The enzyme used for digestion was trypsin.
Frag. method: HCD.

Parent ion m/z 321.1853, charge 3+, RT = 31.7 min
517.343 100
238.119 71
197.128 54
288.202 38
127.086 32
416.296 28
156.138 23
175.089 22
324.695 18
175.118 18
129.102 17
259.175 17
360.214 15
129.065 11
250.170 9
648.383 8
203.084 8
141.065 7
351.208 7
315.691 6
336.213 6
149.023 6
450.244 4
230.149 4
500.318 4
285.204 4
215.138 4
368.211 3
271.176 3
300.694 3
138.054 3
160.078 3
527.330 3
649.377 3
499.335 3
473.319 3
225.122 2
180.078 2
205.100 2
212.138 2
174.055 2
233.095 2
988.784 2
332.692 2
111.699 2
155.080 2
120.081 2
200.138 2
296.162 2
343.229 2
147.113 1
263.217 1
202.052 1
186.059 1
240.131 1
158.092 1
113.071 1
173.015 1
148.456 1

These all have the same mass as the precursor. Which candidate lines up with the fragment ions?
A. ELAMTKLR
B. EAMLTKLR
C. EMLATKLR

The answer is A. b and y ions matched: 8 for A, 5 for B and 5 for C.

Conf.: 0.99
Explained peaks:
m/z 158.09: y1-NH3
m/z 175.09: AM-CO internal
m/z 175.12: y1
m/z 200.14: y3-NH3^2+
m/z 203.08: AM internal
m/z 205.10: MT-CO internal
m/z 212.14: TK-H2O internal
m/z 215.14: a2
m/z 225.12: b2-H2O
m/z 230.15: TK internal
m/z 233.10: MT internal
m/z 250.17: y4-H2O^2+
m/z 259.18: y4^2+
m/z 271.18: y2-NH3
m/z 288.20: y2
m/z 296.16: b3-H2O
m/z 315.69: y5-H2O^2+
m/z 324.70: y5^2+
m/z 351.21: y6-H2O^2+
m/z 360.21: y6^2+
m/z 416.30: y3
m/z 499.34: y4-H2O
m/z 500.32: y4-NH3
m/z 517.34: y4
m/z 648.38: y5